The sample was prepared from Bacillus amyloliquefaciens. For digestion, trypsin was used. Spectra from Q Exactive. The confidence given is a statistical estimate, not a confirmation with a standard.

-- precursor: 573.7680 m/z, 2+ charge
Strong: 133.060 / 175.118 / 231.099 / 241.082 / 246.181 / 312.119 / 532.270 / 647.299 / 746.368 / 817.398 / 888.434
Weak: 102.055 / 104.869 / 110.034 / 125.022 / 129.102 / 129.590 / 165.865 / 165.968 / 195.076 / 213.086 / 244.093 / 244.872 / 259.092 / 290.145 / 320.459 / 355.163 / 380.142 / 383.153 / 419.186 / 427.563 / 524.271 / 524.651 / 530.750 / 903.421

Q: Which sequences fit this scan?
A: EEAAVDIEDR 99%

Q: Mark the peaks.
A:
175.118: y1
290.145: y2
419.186: y3
532.270: y4
647.299: y5
746.368: y6
817.398: y7
888.434: y8
259.092: b2
241.082: b2-H2O
312.119: b3-H2O
383.153: b4-H2O
102.055: a1
231.099: a2

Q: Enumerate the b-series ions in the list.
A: b2.

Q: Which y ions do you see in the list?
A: y1, y2, y3, y4, y5, y6, y7 and y8.

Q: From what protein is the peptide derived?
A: D-alanine aminotransferase (BKP66_04805, A0AAP7TCY2), residues 13 to 22; it is shared, with other genes numbering 1.

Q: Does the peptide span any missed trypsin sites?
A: There are none.